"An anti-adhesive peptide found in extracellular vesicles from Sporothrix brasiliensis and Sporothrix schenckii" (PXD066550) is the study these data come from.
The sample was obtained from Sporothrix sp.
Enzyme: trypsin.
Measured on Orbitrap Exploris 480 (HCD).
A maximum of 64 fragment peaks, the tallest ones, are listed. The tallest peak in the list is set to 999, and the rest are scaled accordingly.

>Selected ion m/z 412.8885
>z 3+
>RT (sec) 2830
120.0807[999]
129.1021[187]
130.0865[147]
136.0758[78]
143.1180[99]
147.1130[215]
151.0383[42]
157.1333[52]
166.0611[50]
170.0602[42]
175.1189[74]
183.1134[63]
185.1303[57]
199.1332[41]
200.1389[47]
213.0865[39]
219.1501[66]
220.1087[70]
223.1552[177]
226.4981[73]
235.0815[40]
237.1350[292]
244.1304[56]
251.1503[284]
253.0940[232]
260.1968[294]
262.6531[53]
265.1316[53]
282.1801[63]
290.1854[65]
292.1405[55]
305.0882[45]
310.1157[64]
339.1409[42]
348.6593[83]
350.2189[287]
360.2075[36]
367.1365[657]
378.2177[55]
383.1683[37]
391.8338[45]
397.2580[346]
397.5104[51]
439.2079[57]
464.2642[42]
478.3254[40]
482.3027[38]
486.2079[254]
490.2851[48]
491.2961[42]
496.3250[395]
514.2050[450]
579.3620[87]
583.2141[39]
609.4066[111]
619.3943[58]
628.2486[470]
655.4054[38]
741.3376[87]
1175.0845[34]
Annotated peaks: y1 = 147.1130 | y2 = 260.1968 | y3 = 397.2580 | y3++ = 199.1332 | y4 = 496.3250 | y5 = 609.4066 | b2 = 253.0940 | b3 = 310.1157 | b4 = 367.1365 | b5 = 514.2050 | b6 = 628.2486 | b7 = 741.3376 | y1-H2O = 129.1021 | y1-NH3 = 130.0865 | b2-H2O = 235.0815 | a4 = 339.1409 | a5 = 486.2079 | internal HL-CO = 223.1552 | internal VH = 237.1350 | internal HL = 251.1503 | internal IVH = 350.2189 | internal NIVH = 464.2642 | imm(F) = 120.0807
Peptide candidates:
1. HDGGFNIVHLK, firm, 99%
PTMs: none
Chemical formula: C56H85N17O15
Monoisotopic mass: 1235.6411 Da
Error: +2.1 ppm
Share of listed intensity explained: 75%
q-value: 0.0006